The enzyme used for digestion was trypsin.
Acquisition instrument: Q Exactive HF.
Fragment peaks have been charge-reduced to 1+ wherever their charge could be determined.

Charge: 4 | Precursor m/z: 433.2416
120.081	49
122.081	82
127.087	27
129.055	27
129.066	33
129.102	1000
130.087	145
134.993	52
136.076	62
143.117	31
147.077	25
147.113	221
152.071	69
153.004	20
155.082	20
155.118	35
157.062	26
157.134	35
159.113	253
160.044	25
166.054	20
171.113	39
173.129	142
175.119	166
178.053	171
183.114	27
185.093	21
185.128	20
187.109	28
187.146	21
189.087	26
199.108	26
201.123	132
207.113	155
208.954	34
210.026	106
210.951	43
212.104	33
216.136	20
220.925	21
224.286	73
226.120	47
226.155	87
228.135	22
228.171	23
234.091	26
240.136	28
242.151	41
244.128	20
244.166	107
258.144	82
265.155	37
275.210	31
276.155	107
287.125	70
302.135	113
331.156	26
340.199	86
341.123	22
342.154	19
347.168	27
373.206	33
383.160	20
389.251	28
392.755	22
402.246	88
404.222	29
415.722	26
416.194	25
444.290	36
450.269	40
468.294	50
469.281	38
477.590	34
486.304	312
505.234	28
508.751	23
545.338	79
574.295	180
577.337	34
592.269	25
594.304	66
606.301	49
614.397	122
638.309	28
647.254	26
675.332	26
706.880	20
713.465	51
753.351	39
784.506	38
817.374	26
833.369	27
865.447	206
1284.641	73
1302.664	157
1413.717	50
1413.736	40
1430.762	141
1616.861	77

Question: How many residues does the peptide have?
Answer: 16 residues.

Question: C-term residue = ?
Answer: K, lysine.

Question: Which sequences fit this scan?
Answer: LSVKDSSNDAVKPNKK
Confidence: very strong

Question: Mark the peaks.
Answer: y(1) at 147.113 | y(2) at 275.210 | y(3) at 389.251 | y(4) at 486.304 | y(5) at 614.397 | y(6) at 713.465 | y(7) at 784.506 | y(7)++ at 392.755 | y(8)++ at 450.269 | y(12) at 1302.664 | y(13) at 1430.762 | y(13)+++ at 477.590 | y(15) at 1616.861 | b(2) at 201.123 | y(1)-H2O at 129.102 | y(1)-NH3 at 130.087 | y(4)-H2O at 468.294 | y(4)-NH3 at 469.281 | y(13)-NH3 at 1413.736 | y(13)-H2O++ at 706.880 | b(2)-H2O at 183.114 | a(2) at 173.129 | int. KPN at 340.199